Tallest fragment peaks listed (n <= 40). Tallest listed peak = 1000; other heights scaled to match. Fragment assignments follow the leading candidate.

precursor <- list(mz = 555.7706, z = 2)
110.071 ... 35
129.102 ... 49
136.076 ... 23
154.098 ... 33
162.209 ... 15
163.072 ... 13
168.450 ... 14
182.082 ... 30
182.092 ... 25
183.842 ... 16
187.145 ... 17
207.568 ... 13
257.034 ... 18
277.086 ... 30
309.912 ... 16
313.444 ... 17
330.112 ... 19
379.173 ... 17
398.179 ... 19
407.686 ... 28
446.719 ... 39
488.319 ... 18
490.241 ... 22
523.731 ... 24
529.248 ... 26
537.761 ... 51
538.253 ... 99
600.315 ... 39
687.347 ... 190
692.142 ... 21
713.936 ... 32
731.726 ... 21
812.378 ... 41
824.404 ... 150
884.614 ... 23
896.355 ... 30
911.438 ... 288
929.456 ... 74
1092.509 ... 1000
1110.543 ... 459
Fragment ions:
  182.08 y1 +Y
  600.32 y4 +YRV
  687.35 y5 +S
  824.40 y6 +H
  911.44 y7 +S
  929.46 b8
  182.09 b2-18
  812.38 b7-18
  110.07 imm(H)
  136.08 imm(Y)
Candidates, best first:
1) QASHSYRVY, 99%
Modified residues: none
Backbone bonds with an ion: 5 of 8
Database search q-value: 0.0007
Neutral mass: 1109.527 Da

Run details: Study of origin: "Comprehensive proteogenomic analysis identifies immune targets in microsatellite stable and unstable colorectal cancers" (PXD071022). Organism of origin: Homo sapiens. The sample: material: primary tumor tissue (colon); clinical group: colorectal adenocarcinoma; extract: HLA class I peptides (W6/32 immunoprecipitation). No protease digestion was performed before the peptides were measured. Spectra from Orbitrap Ascend.